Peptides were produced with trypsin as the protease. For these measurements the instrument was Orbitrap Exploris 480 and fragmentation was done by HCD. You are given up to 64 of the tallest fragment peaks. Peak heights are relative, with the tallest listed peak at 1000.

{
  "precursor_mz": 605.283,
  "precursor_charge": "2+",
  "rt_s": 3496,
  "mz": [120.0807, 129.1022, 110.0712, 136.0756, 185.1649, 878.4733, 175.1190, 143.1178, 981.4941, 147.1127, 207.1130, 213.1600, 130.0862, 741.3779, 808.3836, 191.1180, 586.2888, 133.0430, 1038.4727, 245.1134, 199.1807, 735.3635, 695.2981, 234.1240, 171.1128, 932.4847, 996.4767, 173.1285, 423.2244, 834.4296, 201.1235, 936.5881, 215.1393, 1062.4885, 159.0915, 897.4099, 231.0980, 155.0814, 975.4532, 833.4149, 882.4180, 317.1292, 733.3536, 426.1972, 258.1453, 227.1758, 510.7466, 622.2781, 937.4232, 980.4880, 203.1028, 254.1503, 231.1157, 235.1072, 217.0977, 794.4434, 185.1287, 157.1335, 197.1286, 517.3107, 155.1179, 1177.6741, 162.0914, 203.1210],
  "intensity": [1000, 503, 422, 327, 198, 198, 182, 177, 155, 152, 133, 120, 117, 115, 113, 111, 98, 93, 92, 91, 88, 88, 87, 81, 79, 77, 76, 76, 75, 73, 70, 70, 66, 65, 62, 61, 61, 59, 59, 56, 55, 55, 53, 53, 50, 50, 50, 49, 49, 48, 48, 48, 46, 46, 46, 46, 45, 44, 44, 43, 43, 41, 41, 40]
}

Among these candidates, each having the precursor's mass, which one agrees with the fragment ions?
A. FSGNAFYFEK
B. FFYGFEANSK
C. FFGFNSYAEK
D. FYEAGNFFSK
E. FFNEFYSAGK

Option A. Series b and y, matched ions: 7 for A, 2 for B, 2 for C, 2 for D and 2 for E.

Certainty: 0.99
Fragment assignments:
y(1)	147.1127
y(3)	423.2244
y(4)	586.2888
y(5)	733.3536
y(8)	975.4532
y(9)	1062.4885
b(2)	235.1072
y(1)-H2O	129.1022
y(1)-NH3	130.0862
y(2)-H2O	258.1453
b(2)-H2O	217.0977
a(2)	207.1130
immonium F	120.0807
immonium Y	136.0756